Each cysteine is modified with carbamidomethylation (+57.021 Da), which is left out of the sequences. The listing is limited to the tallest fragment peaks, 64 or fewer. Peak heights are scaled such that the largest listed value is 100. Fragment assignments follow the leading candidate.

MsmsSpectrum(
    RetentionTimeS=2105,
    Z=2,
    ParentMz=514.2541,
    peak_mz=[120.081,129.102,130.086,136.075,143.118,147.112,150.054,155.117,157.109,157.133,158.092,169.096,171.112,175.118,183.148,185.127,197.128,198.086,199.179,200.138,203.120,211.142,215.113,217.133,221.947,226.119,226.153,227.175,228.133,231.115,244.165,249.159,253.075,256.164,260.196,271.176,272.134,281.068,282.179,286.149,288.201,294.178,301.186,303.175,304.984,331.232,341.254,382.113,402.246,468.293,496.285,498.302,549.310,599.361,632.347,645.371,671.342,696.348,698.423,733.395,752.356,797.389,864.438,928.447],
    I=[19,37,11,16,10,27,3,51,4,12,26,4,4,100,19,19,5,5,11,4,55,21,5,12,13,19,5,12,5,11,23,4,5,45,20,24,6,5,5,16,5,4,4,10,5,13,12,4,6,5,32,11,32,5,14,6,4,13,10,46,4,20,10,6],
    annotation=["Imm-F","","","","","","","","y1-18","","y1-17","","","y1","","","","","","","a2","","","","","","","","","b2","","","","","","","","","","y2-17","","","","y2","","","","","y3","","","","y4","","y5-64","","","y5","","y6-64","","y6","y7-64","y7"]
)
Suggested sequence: VMTM(ox)FVQR
Confidence: high, 99%
Modifications: oxidation on M4
Formula: C44H74N12O12S2
Monoisotopic mass: 1026.4991 Da
Error: -5.3 ppm
Share of listed intensity explained: 40%
Backbone bonds with an ion: 7 of 7
Protein's organism: Mus musculus
Precursor neutral mass: 1026.494 Da

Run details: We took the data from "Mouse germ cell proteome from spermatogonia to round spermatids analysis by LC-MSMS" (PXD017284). Sampled organism(s): Mus musculus. Conditions of this sample: material: male germ cells; fraction: fraction 5. The peptides result from digestion with trypsin. Run on Q Exactive HF, fragmented with HCD.